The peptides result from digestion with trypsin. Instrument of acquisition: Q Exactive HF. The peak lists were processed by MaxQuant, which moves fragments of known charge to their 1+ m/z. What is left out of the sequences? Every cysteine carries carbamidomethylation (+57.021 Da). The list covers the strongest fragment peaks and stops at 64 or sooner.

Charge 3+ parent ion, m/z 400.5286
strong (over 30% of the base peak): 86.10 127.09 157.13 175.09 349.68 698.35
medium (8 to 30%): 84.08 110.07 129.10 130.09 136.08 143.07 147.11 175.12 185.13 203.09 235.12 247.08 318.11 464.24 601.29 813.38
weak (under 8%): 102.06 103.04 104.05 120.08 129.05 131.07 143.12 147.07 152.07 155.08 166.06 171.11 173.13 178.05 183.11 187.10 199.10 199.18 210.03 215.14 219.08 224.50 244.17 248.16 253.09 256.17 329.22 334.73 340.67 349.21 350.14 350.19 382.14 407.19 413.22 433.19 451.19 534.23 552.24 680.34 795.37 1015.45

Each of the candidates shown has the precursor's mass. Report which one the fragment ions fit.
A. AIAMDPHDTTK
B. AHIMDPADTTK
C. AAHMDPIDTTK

Selected: A, AIAMDPHDTTK. A count of matched b and y ions gives 12 for A, 4 for B and 4 for C.

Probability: 99%
Fragment matches: imm. K-NH3 84.08, imm. L/I 86.10, imm. M 104.05, imm. H 110.07, y1-H2O 129.10, y1-NH3 130.09, y1 147.11, a2 157.13, int AM-CO 175.09, b2 185.13, int AM 203.09, int MD-CO 219.08, int PH 235.12, int MD 247.08, y2 248.16, int HD 253.09, b3 256.17, int AMD 318.11, y6-H2O^2 340.67, y3 349.21, y6^2 349.68, y7^2 407.19, int PHDT 451.19, y4 464.24, int PHDTT 552.24, y5 601.29, y6-H2O 680.34, y6 698.35, y7-H2O 795.37, y7 813.38, y9 1015.45